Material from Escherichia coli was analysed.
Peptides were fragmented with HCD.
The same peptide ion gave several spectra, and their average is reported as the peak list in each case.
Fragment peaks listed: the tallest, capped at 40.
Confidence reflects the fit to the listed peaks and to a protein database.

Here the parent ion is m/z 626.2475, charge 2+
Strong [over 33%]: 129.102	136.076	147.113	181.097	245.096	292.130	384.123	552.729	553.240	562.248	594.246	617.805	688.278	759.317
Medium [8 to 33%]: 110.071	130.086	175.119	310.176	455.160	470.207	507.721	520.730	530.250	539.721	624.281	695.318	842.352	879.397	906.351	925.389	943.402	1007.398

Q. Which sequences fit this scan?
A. M[Oxidation]PTM[Oxidation]AAM[Oxidation]C[Carbamidomethyl]YK (99%)

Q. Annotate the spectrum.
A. {"129.102": "y1-18", "130.086": "y1-17", "136.076": "immonium Y", "147.113": "y1", "181.097": "b2-64", "245.096": "b2", "310.176": "y2", "470.207": "y3", "520.730": "y9-64^2+", "552.729": "y9^2+", "553.240": "y4-64", "594.246": "precursor-64^2+", "624.281": "y5-64", "688.278": "y5", "695.318": "y6-64", "759.317": "y6", "842.352": "y7-64", "906.351": "y7", "943.402": "y8-64", "1007.398": "y8"}